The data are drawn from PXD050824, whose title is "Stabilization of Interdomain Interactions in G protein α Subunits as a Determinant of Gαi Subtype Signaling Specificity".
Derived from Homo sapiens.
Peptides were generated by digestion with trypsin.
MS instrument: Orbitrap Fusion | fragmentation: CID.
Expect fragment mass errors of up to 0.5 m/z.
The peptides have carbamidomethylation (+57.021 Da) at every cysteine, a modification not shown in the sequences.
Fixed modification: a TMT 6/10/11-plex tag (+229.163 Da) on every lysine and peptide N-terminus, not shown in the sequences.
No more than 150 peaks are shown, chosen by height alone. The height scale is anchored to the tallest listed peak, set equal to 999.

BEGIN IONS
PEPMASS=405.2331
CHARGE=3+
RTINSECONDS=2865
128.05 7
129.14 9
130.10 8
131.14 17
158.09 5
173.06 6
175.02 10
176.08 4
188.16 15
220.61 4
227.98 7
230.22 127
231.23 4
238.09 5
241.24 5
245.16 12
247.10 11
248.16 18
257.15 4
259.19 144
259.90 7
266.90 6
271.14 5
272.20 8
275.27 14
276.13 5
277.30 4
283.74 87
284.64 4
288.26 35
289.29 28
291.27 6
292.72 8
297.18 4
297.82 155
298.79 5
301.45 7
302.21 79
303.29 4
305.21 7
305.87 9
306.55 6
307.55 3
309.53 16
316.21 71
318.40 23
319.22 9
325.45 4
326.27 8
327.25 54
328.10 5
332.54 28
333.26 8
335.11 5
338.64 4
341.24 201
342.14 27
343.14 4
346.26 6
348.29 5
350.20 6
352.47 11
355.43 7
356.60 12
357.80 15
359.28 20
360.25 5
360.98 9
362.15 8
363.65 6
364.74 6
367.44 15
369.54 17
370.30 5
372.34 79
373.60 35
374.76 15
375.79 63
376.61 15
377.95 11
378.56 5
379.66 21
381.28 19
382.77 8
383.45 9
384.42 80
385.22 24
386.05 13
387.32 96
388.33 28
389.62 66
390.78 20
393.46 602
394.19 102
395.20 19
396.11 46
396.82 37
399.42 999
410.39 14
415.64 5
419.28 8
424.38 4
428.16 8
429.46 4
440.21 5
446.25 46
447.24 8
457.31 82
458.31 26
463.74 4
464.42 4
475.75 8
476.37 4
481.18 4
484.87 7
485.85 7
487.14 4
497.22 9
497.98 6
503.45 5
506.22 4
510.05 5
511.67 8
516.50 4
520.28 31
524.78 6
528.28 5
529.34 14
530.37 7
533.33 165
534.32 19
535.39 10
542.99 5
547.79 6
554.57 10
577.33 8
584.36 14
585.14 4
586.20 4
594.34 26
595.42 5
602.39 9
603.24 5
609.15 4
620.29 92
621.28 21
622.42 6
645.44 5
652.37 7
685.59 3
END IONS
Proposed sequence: INHSSSLAR
Certainty: highly likely
Chemical formula: C48[13C]4H89N16[15N]O16 | Theoretical neutral mass: 1212.6778 Da | Precursor error: -0.2 ppm | Matched intensity: 40% | Backbone bonds with an ion: 5 of 8 | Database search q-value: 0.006 | Protein match: Protein furry homolog-like (FRYL, O94915) | Observed mass: 1212.677 Da | Residues whose order the peaks leave open: I1-N2, S6-A8
Identified fragments: b3++ (297.82), b4++ or y3-H2O (341.24), p-H2O+++ (399.42), y4 (446.25), y4 isotope (447.24), b2 (457.31), b2 isotope (458.31), b8++ (520.28), y5 (533.33), y5 isotope (534.32), b3 (594.34), b3 isotope (595.42), y6 (620.29), y6 isotope (621.28)